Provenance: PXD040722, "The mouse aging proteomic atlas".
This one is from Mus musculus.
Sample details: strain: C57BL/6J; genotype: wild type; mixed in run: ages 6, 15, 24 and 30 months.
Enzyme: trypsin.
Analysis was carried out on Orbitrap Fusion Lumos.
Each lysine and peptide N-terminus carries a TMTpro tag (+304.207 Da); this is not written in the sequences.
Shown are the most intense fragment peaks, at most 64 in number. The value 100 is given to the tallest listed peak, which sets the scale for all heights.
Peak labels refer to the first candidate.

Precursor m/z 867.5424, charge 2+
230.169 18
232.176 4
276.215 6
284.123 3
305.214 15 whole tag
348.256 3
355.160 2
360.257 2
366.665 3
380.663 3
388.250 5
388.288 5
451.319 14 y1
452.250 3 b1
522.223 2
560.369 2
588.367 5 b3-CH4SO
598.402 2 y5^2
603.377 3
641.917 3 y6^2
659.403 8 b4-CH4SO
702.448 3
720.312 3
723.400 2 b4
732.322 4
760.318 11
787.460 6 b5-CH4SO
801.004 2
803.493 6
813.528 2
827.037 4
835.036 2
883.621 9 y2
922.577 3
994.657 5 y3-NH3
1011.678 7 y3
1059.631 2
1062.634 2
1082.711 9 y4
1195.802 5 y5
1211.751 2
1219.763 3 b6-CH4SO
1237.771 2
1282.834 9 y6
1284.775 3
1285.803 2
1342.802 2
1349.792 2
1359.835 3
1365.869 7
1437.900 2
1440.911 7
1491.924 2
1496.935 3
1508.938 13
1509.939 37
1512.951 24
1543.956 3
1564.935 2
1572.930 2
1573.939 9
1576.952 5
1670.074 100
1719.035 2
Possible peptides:
- M[Oxidation]SLAQKK	99%
Elemental formula: C58[13C]21H139N13[15N]6O20S; Bond coverage: 6 of 6; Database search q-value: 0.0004; From protein: Large ribosomal subunit protein uL18 (Rpl5, P47962); Location: 271-277; Residues whose order the peaks leave open: none